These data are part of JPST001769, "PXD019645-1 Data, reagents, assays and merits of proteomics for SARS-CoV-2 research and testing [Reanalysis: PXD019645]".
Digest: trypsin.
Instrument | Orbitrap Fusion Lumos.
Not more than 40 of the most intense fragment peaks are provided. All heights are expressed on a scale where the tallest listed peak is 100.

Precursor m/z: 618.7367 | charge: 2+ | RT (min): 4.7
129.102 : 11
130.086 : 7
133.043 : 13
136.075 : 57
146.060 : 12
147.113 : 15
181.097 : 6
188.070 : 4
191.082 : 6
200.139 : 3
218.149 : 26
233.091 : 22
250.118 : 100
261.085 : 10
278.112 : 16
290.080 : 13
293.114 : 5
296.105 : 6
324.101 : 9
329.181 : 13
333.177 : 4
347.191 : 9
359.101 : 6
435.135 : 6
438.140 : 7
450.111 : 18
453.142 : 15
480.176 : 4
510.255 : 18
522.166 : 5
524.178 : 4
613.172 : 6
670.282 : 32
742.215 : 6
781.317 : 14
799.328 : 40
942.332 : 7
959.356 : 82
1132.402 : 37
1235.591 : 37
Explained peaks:
m/z 147.113: y1 +K
m/z 218.149: y2 +A
m/z 347.191: y3 +E
m/z 510.255: y4 +Y
m/z 670.282: y5 +C[+57.0215]
m/z 799.328: y6 +E
m/z 959.356: y7 +C[+57.0215]
m/z 278.112: b2 +NY
m/z 438.140: b3 +C[+57.0215]
m/z 129.102: y1-H2O
m/z 130.086: y1-NH3
m/z 200.139: y2-H2O
m/z 329.181: y3-H2O
m/z 781.317: y6-H2O
m/z 942.332: y7-NH3
m/z 261.085: b2-NH3
m/z 250.118: a2
m/z 290.080: internal C[+57.0215]E
m/z 293.114: internal YE
m/z 296.105: internal YC[+57.0215]-CO
m/z 324.101: internal YC[+57.0215]
m/z 435.135: internal YC[+57.0215]E-H2O
m/z 450.111: internal C[+57.0215]EC[+57.0215]
m/z 453.142: internal YC[+57.0215]E
m/z 524.178: internal C[+57.0215]YEA
m/z 613.172: internal YC[+57.0215]EC[+57.0215]
m/z 133.043: imm C(cam)
m/z 136.075: imm Y
Best candidate: NYC[+57.0215]EC[+57.0215]YEAK (99%)
Mods: carbamidomethylation on C3 and carbamidomethylation on C5; Chemical formula: C51H73N13O19S2; Theoretical neutral mass: 1235.4587 Da; Precursor mass error: +0.1 ppm; Bond coverage: 7 of 8; Observed mass: 1235.459 Da; Residues whose order the peaks leave open: N1-Y2